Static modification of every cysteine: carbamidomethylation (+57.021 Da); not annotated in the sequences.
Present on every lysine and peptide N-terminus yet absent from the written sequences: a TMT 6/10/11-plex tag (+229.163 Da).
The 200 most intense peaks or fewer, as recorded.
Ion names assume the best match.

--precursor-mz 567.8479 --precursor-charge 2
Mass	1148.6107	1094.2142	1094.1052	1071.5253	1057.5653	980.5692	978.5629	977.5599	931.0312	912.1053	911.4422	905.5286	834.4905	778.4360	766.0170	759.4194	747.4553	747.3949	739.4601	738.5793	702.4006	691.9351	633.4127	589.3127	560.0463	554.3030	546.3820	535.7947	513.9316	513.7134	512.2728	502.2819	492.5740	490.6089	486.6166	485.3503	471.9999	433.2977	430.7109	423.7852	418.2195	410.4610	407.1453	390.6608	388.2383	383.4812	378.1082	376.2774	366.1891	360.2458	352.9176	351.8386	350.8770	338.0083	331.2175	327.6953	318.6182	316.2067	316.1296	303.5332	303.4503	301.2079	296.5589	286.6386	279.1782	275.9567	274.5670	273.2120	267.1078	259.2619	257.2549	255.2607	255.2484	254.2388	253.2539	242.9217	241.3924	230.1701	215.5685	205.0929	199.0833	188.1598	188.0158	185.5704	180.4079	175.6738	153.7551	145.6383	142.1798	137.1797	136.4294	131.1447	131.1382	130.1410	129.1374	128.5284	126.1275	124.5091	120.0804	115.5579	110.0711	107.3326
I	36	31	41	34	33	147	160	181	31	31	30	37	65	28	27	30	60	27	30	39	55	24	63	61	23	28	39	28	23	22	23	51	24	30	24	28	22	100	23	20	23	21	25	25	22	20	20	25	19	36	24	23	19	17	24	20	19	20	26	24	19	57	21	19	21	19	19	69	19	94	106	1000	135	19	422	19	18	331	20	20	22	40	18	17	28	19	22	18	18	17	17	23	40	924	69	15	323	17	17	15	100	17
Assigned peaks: 376.2774 = y1; 433.2977 = y2; 546.3820 = y3; 633.4127 = y4; 747.4553 = y5; 834.4905 = y6; 301.2079 = b1; 388.2383 = b2; 502.2819 = b3; 589.3127 = b4; 702.4006 = b5; 759.4194 = b6; 273.2120 = a1; 360.2458 = a2; 230.1701 = tag ion; 126.1275 = reporter ion; 129.1374 = reporter ion; 130.1410 = reporter ion; 131.1382 = reporter ion; 131.1447 = reporter ion
Ranked matches:
1. ASNSLGK (confidence 90%)
Elemental formula: C43[13C]8H89N11[15N]2O15; Theoretical neutral mass: 1133.6810 Da; Error: +0.2 ppm; Share of listed intensity explained: 38%; Cleavages seen: 6 of 6; Residues the ladder does not order: none

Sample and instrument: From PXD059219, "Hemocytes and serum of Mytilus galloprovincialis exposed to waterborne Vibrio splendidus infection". The sample derives from Mytilus galloprovincialis. Digestion enzyme: trypsin. The measurements were made on LTQ Orbitrap Elite.